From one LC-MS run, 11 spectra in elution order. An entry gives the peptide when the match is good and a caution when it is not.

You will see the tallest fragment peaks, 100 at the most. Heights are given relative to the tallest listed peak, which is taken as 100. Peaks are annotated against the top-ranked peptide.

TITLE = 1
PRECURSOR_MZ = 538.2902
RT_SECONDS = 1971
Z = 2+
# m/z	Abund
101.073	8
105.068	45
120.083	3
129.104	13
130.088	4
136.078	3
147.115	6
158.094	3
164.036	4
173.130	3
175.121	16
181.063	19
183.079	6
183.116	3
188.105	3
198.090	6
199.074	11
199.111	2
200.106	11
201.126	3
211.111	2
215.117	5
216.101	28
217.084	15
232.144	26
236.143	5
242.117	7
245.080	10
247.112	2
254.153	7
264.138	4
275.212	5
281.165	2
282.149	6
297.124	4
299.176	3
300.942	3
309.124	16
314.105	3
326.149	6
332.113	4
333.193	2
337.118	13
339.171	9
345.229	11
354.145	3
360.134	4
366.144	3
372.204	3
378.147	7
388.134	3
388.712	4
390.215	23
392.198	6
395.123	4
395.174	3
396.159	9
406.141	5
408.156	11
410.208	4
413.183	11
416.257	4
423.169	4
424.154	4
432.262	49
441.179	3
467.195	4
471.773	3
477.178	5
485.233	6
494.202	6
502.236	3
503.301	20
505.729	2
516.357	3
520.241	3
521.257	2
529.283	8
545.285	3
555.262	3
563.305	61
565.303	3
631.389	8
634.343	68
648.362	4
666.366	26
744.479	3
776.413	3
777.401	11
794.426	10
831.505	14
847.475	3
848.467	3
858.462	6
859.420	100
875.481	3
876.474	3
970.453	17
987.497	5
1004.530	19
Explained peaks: 175.121: y1 +R | 232.144: y2 +G | 333.193: y3 +T | 390.215: y4 +G | 503.301: y5 +I | 666.366: y6 +Y | 794.426: y7 +Q | 1004.530: y9 +Q[Ammonia-loss]V | 183.079: b2 +AQ[Ammonia-loss] | 282.149: b3 +V | 410.208: b4 +Q | 158.094: y1-NH3 | 215.117: y2-NH3 | 372.204: y4-H2O | 776.413: y7-H2O | 777.401: y7-NH3 | 388.712: y7-H2O^2 | 875.481: y8-H2O | 876.474: y8-NH3 | 987.497: y9-NH3 | 264.138: b3-H2O | 392.198: b4-H2O | 555.262: b5-H2O | 254.153: a3 | 529.283: precursor-H2O^2 | 198.090: internal GTG-H2O | 216.101: internal GTG | 339.171: internal Q[Ammonia-loss]VQ | 502.236: internal Q[Ammonia-loss]VQY | 101.073: imm. Q | 136.078: imm. Y
Candidate: AQ[Ammonia-loss]VQYIGTGR - toss-up

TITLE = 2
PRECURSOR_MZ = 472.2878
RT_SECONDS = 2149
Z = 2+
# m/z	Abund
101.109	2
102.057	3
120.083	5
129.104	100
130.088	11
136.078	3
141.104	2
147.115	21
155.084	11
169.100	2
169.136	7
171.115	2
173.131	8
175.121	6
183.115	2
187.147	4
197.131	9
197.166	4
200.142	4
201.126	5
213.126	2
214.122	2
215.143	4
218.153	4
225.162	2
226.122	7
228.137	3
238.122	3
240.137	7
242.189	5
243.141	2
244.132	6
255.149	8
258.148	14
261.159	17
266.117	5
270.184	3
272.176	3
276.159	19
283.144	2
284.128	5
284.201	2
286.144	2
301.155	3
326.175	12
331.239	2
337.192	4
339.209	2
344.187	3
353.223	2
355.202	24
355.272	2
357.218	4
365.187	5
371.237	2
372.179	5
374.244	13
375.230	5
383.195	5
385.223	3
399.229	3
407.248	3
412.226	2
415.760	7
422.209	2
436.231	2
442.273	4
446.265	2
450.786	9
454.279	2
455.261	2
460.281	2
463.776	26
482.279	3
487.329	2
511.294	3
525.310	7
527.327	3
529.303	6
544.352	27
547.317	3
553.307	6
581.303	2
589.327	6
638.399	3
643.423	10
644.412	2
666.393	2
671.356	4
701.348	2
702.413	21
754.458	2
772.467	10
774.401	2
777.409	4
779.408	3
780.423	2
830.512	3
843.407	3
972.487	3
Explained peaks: 147.115: y1 +K | 261.159: y2 +N | 374.244: y3 +L | 487.329: y4 +I | 544.352: y5 +G | 643.423: y6 +V | 772.467: y7 +E | 301.155: b2 +[Carbamyl]-KE | 129.104: y1-H2O | 130.088: y1-NH3 | 244.132: y2-NH3 | 357.218: y3-NH3 | 527.327: y5-NH3 | 754.458: y7-H2O | 283.144: b2-H2O | 284.128: b2-NH3 | 383.195: b3-NH3 | 553.307: b5-NH3 | 666.393: b6-NH3 | 463.776: precursor-NH3^2 | 270.184: internal VGI | 284.201: internal GIL | 286.144: internal EVG | 399.229: internal EVGI | 101.109: imm. K | 102.057: imm. E
Candidate: [Carbamyl]-KEVGILNK - very likely

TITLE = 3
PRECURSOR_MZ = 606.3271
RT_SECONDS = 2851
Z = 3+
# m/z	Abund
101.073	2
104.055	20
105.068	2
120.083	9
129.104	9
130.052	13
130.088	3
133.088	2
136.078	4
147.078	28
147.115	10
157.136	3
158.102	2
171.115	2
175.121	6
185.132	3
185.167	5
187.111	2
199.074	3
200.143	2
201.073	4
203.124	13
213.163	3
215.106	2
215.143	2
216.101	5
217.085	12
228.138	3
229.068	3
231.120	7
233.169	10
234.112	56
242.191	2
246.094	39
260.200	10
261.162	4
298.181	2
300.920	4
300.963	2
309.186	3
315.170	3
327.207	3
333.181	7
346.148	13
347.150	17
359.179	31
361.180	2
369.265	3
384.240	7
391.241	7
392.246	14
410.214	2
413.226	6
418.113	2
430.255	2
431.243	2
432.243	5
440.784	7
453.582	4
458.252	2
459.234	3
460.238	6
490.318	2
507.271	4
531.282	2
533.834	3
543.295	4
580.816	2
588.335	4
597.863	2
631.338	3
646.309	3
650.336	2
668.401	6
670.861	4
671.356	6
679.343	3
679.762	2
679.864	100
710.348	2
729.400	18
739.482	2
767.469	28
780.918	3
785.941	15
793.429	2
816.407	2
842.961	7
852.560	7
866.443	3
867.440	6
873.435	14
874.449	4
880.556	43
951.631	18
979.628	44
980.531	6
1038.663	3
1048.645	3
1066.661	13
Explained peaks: 175.121: y1 +R | 410.214: y7^2 | 531.282: y9^2 +IE | 580.816: y10^2 +V | 631.338: y11^2 +T | 679.864: y12^2 +P | 729.400: y13^2 +V | 785.941: y14^2 +L | 842.961: y15^2 +N | 246.094: b2 +MN | 359.179: b3 +L | 458.252: b4 +V | 670.861: y12-H2O^2 | 671.356: y12-NH3^2 | 229.068: b2-NH3 | 980.531: b9-NH3 | 430.255: a4 | 298.181: internal VPT | 327.207: internal NLV | 459.234: internal QSSR | 101.073: imm. Q | 104.055: imm. M
Candidate: MNLVPTVIEQSSRGER picked at isotope +1 - near certain

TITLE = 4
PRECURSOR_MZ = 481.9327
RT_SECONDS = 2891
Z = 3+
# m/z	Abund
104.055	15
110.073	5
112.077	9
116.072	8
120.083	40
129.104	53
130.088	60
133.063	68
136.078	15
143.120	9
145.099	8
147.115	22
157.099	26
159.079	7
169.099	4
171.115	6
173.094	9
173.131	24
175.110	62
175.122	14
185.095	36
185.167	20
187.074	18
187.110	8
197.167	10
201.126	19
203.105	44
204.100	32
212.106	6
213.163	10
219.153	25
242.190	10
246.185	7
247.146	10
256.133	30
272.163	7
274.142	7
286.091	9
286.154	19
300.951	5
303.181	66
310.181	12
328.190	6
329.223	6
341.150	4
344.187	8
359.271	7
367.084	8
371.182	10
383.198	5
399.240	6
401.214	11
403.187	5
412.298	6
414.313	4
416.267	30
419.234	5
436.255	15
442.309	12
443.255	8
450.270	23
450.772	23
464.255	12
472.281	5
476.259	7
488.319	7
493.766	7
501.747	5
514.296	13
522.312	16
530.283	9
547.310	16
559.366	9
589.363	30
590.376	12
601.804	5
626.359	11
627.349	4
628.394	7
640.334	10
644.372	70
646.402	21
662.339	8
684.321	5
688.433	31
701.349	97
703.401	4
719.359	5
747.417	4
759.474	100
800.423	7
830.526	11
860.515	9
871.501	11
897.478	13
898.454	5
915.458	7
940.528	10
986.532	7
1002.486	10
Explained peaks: -
Candidate: no peptide assigned

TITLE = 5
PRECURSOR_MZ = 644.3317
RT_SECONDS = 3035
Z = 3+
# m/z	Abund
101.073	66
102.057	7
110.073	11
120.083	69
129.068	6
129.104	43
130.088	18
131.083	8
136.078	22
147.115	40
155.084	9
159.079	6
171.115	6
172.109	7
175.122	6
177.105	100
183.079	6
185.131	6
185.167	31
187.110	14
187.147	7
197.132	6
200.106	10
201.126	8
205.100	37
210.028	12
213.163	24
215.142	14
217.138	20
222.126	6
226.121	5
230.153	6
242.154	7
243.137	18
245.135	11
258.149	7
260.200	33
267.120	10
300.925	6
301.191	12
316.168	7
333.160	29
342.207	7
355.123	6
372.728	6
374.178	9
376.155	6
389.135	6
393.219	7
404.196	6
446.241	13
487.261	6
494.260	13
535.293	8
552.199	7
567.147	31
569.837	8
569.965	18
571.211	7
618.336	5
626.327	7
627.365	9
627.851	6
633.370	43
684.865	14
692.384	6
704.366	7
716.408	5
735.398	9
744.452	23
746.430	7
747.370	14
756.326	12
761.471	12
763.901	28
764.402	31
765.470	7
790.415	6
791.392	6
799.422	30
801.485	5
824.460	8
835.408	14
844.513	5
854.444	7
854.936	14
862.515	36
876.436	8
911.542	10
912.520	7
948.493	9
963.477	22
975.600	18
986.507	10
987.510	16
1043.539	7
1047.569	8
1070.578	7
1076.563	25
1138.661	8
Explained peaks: 147.115: y1 +K | 260.200: y2 +L | 633.370: y5 +PFE | 761.471: y6 +K | 862.515: y7 +T | 975.600: y8 +I | 1138.661: y9 +Y | 569.837: y9^2 | 684.865: y11^2 +DD | 763.901: y13^2 +GT | 799.422: y14^2 +A | 205.100: b2 +GF | 333.160: b3 +Q | 404.196: b4 +A | 129.104: y1-H2O | 130.088: y1-NH3 | 790.415: y14-H2O^2 | 854.444: y15-H2O^2 | 854.936: y15-NH3^2 | 177.105: a2 | 374.178: internal PFE | 389.135: internal GTDD | 487.261: internal PFEL | 101.073: imm. Q | 102.057: imm. E | 120.083: imm. F | 136.078: imm. Y | 764.402: y13^2+i
Candidate: GFQAGTDDYITKPFELK picked at isotope +1 - near certain

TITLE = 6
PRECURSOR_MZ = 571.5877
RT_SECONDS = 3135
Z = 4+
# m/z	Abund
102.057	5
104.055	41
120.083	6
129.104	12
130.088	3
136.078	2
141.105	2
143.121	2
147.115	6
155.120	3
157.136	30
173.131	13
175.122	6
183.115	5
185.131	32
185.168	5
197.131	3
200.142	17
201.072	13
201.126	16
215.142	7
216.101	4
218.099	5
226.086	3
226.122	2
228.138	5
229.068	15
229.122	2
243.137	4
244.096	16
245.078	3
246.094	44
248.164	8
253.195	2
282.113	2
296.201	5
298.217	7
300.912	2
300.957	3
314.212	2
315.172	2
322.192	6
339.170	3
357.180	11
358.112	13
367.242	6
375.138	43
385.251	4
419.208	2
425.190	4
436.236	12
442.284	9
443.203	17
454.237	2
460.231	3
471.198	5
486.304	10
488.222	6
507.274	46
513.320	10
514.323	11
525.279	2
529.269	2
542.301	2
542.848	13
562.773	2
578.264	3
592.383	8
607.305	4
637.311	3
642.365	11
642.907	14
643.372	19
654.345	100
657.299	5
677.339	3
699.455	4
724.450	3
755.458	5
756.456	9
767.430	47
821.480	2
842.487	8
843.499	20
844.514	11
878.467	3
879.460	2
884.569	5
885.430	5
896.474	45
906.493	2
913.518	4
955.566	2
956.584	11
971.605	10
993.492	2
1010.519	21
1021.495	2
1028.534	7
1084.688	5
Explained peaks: 147.115: y1 +K | 248.164: y2 +T | 884.569: y8 | 971.605: y9 +S | 486.304: y9^2 | 1084.688: y10 +I | 542.848: y10^2 | 592.383: y11^2 +V | 642.907: y12^2 +T | 699.455: y13^2 +L | 821.480: y15^2 +DE | 228.138: b2 +NL | 542.301: b5 +DKA | 129.104: y1-H2O | 130.088: y1-NH3 | 755.458: y14-NH3^2 | 454.237: b4-NH3 | 525.279: b5-NH3 | 200.142: a2 | 315.172: a3 | 102.057: imm. E
Candidate: NLDKAVDELTVISGQKPLITK picked at isotope +1 - near certain

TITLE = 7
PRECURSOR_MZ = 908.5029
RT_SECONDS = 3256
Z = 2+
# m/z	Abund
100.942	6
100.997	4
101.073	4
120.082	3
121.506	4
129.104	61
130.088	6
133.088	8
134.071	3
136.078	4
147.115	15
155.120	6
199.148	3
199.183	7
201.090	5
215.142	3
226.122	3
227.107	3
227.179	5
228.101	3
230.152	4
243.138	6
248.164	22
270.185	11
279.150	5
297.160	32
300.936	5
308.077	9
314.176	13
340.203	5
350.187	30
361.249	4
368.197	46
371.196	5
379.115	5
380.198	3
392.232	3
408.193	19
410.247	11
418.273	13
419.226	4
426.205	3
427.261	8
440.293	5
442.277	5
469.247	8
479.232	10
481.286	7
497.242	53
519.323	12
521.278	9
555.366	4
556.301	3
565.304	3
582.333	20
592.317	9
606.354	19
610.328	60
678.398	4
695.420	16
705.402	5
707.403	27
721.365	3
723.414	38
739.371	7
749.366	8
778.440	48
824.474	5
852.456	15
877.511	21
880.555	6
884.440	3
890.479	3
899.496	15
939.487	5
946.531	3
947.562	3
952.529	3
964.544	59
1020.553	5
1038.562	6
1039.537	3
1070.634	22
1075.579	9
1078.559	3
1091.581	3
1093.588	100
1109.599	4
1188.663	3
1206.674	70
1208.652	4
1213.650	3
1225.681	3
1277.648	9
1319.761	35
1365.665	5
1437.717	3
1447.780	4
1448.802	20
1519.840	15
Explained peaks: 147.115: y1 +K | 248.164: y2 +T | 361.249: y3 +L | 418.273: y4 +G | 519.323: y5 +T | 606.354: y6 +S | 707.403: y7 +T | 778.440: y8 +A | 877.511: y9 +V | 964.544: y10 +S | 1093.588: y11 +E | 1206.674: y12 +I | 1319.761: y13 +L | 1448.802: y14 +E | 1519.840: y15 +A | 824.474: y16^2 +K | 297.160: b3 +AN[Ammonia-loss]K | 368.197: b4 +A | 497.242: b5 +E | 610.328: b6 +L | 723.414: b7 +I | 852.456: b8 +E | 939.487: b9 +S | 1038.562: b10 +V | 1109.599: b11 +A | 129.104: y1-H2O | 130.088: y1-NH3 | 230.152: y2-H2O | 946.531: y10-H2O | 1075.579: y11-H2O | 1188.663: y12-H2O | 279.150: b3-H2O | 350.187: b4-H2O | 479.232: b5-H2O | 592.317: b6-H2O | 705.402: b7-H2O | 1020.553: b10-H2O | 1091.581: b11-H2O | 340.203: a4 | 469.247: a5 | 582.333: a6 | 695.420: a7 | 899.496: precursor-H2O^2 | 199.183: internal LI-CO | 201.090: internal AE | 215.142: internal LT | 226.122: internal N[Ammonia-loss]K | 227.179: internal LI | 243.138: internal EL | 314.176: internal AEL | 426.205: internal N[Ammonia-loss]KAE | 427.261: internal AELI
Candidate: AN[Ammonia-loss]KAELIESVATSTGLTK - likely

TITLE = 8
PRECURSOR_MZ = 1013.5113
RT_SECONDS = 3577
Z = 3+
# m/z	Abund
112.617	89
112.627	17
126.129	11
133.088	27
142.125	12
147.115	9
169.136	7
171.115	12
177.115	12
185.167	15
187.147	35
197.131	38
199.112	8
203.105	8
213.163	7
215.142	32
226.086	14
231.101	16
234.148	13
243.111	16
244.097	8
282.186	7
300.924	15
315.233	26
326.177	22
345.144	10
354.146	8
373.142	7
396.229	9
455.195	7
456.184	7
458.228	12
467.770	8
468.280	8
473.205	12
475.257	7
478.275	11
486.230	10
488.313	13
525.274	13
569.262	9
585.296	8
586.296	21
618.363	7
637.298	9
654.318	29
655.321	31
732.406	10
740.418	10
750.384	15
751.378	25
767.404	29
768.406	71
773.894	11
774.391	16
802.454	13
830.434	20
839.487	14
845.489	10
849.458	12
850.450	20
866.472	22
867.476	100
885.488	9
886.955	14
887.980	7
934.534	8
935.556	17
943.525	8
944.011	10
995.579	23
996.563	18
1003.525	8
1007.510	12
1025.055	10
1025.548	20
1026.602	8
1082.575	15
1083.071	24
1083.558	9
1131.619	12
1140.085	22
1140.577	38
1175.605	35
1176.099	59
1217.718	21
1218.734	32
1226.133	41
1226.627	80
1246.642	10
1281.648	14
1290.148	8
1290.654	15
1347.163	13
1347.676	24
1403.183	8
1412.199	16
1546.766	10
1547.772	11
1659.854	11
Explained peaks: 147.115: y1 +K | 234.148: y2 +S | 1131.619: y9 | 1246.642: y10 +D | 1546.766: y12 +NW | 773.894: y12^2 | 1659.854: y13 +L | 830.434: y13^2 | 943.525: y15^2 +LI | 1025.055: y16^2 +Y | 1082.575: y17^2 +D | 1140.085: y18^2 +D | 1175.605: y19^2 +A | 1226.133: y20^2 +T | 1290.148: y21^2 +Q | 1347.163: y22^2 +N | 215.142: b2 +IT | 458.228: b4 +EN | 586.296: b5 +Q | 1281.648: y21-NH3^2 | 1403.183: y23-NH3^2 | 197.131: b2-H2O | 326.177: b3-H2O | 569.262: b5-NH3 | 187.147: a2 | 774.391: y12^2+i | 1025.548: y16^2+i | 1083.071: y17^2+i | 1140.577: y18^2+i | 1176.099: y19^2+i | 1226.627: y20^2+i | 1290.654: y21^2+i | 1347.676: y22^2+i | 1547.772: y12+i
Candidate: ITENQTADDYLILNWDQEELRELSK picked at isotope +2 - very likely

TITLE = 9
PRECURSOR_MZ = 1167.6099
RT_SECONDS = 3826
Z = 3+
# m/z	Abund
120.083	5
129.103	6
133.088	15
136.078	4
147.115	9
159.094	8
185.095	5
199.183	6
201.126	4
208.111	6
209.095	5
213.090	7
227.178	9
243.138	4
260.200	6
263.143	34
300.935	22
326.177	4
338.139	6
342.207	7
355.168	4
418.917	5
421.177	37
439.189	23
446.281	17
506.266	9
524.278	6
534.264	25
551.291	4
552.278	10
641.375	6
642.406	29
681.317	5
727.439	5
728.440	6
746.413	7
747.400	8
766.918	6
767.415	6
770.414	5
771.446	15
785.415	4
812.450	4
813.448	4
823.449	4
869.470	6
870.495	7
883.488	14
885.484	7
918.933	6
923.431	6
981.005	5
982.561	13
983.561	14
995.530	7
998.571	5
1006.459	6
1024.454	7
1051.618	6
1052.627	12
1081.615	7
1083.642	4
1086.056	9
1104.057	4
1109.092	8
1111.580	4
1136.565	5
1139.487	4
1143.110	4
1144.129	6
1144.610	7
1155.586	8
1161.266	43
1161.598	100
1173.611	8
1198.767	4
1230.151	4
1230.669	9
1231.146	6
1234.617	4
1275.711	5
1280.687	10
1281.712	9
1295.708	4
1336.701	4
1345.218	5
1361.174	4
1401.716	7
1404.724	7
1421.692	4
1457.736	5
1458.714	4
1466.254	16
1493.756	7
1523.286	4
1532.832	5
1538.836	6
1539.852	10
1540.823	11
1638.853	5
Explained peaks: 147.115: y1 +K | 260.200: y2 +L | 446.281: y3 +W | 642.406: y5 +PV | 771.446: y6 +E | 998.571: y8 +QV | 1275.711: y10 +NY | 1404.724: y11 +E | 1532.832: y12 +K | 766.918: y12^2 | 823.449: y13^2 +I | 995.530: y16^2 +TNE | 1109.092: y18^2 +NL | 1173.611: y19^2 +E | 1230.151: y20^2 +L | 1280.687: y21^2 +T | 1401.716: y23^2 +NQ | 1466.254: y24^2 +E | 355.168: b3 +QPE | 129.103: y1-H2O | 1144.610: y9-NH3 | 1457.736: y24-NH3^2 | 208.111: b2-H2O | 209.095: b2-NH3 | 338.139: b3-NH3 | 439.189: b4-NH3 | 551.291: b5-H2O | 552.278: b5-NH3 | 681.317: b6-NH3 | 923.431: b8-NH3 | 1024.454: b9-NH3 | 1136.565: b10-H2O | 1493.756: b13-NH3 | 1104.057: b19-H2O^2 | 1161.266: precursor-H2O^3 | 1161.598: precursor-NH3^3 | 243.138: internal IE | 326.177: internal VEP | 136.078: imm. Y | 159.094: imm. W | 767.415: y12^2+i
Candidate: QPETIENQTLENLTNEIKENYQVEPVWLK picked at isotope +1 - near certain

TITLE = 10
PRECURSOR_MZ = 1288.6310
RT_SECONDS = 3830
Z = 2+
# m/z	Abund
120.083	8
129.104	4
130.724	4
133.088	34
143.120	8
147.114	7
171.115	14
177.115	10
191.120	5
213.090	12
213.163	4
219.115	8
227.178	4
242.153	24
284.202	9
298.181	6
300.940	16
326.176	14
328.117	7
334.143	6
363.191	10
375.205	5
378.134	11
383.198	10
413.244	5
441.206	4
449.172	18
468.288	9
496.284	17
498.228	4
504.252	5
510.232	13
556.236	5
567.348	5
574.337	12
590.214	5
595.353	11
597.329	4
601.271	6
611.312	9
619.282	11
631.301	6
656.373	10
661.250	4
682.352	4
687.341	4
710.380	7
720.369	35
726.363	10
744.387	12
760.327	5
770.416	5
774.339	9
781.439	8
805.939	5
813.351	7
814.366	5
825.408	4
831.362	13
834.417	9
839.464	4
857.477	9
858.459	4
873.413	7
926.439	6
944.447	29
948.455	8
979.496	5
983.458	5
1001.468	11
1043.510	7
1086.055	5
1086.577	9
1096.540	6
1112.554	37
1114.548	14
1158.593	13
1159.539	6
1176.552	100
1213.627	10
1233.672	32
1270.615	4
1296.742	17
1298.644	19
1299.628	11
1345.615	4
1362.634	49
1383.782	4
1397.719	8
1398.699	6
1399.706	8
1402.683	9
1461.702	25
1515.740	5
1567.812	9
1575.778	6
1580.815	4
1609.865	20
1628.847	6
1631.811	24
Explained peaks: 147.114: y1 +K | 363.191: y3 +SE | 510.232: y4 +M[Oxidation] | 720.369: y6 +PI | 834.417: y7 +N | 948.455: y8 +N | 1176.552: y10 +PM | 1362.634: y11 +W | 1461.702: y12 +V | 1631.811: y14 +GI | 171.115: b2 +GI | 242.153: b3 +A | 504.252: b5 +FD | 619.282: b6 +D | 831.362: b8 +PD | 944.447: b9 +I | 1001.468: b10 +G | 1114.548: b11 +I | 1213.627: b12 +V | 1399.706: b13 +W | 129.104: y1-H2O | 656.373: y6-CH4SO | 770.416: y7-CH4SO | 1112.554: y10-CH4SO | 1298.644: y11-CH4SO | 1345.615: y11-NH3 | 1567.812: y14-CH4SO | 601.271: b6-H2O | 813.351: b8-H2O | 926.439: b9-H2O | 983.458: b10-H2O | 1096.540: b11-H2O | 143.120: a2 | 191.120: internal AF-CO | 213.090: internal DP | 213.163: internal IV | 219.115: internal AF | 284.202: internal IGI | 326.176: internal PDI | 328.117: internal DDP | 334.143: internal AFD | 378.134: internal FDD | 383.198: internal PDIG | 441.206: internal DPDI | 449.172: internal AFDD | 496.284: internal PDIGI | 595.353: internal PDIGIV | 120.083: imm. F
Candidate: GIAFDDPDIGIVWPMNNPIM[Oxidation]SEK picked at isotope +1 - near certain

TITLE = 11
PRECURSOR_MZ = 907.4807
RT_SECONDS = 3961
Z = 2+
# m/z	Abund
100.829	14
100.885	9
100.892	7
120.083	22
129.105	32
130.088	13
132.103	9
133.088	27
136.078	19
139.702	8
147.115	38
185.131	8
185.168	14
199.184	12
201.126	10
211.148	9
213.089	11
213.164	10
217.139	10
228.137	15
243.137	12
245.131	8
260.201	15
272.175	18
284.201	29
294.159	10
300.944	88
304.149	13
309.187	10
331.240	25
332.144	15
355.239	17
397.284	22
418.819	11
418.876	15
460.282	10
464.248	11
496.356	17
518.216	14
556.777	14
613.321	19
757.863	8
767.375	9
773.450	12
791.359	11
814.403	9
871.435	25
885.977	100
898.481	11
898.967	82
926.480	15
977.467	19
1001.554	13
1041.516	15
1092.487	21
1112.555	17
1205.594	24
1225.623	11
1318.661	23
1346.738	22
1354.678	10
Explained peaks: 147.115: y1 +K | 260.201: y2 +L | 331.240: y3 +A | 460.282: y4 +E | 773.450: y7 +AIE | 1001.554: y9 +ID | 926.480: b8 | 1041.516: b9 +D | 1112.555: b10 +A | 556.777: b10^2 | 1225.623: b11 +I | 613.321: b11^2 | 1354.678: b12 +E | 129.105: y1-H2O | 130.088: y1-NH3 | 898.481: precursor-H2O^2 | 898.967: precursor-NH3^2
Candidate: [Carbamyl]-AGNREELIDAIEEALK - toss-up

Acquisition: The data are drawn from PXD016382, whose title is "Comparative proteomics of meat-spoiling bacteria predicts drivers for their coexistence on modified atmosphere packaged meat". The sample: material: bacterial cells; medium: meat simulation medium; time: exponential growth phase. Digestion protease: trypsin. Mass spectrometer: Q Exactive HF-X. Fragmentation method: HCD.